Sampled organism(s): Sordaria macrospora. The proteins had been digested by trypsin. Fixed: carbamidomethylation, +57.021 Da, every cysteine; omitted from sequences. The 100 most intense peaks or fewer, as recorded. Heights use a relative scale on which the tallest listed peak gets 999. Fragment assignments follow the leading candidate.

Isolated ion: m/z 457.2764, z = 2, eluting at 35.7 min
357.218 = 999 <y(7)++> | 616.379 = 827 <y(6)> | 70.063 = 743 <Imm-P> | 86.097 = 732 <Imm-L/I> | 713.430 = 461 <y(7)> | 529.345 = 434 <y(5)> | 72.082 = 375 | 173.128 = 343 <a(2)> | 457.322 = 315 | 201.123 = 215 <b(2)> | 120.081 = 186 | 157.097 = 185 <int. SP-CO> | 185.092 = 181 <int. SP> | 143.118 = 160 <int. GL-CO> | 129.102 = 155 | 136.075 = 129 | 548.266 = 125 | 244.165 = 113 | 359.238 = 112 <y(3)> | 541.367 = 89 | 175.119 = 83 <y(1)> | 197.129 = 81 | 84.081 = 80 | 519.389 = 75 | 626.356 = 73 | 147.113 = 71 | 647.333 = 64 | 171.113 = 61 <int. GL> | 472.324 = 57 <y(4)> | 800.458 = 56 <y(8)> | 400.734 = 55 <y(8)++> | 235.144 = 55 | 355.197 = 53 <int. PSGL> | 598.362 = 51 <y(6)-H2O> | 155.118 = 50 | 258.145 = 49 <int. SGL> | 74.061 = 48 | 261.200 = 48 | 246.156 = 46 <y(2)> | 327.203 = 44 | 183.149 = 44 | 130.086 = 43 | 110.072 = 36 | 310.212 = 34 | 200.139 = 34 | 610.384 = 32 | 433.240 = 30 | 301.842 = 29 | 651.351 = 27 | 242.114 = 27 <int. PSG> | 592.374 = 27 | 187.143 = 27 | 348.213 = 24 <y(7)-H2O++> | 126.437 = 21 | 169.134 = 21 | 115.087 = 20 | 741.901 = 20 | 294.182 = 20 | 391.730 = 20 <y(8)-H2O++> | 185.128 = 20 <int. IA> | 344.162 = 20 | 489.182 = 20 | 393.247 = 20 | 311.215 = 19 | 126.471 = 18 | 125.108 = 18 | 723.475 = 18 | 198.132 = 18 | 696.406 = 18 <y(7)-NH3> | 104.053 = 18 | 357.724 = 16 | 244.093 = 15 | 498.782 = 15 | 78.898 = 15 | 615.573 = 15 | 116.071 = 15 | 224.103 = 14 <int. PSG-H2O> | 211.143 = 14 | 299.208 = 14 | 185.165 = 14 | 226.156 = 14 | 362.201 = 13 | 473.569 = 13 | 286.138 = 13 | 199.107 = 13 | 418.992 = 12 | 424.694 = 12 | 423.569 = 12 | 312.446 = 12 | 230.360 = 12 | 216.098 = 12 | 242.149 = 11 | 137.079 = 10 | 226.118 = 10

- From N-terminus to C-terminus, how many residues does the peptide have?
  9 residues.

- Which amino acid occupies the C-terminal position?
  That is arginine (R).

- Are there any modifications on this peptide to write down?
  No, there is none to report.

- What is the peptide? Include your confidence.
  LSPSGLIAR 0.99
Looks chimeric with: AKVPITLVDASQK, 3+, precursor 457.27. Ions: y(1) 147.113, b(2) 200.139, b(3) 299.208, y(3) 362.201, y(4) 433.240, y(5) 548.266, y(6) 647.333, b(7) 723.475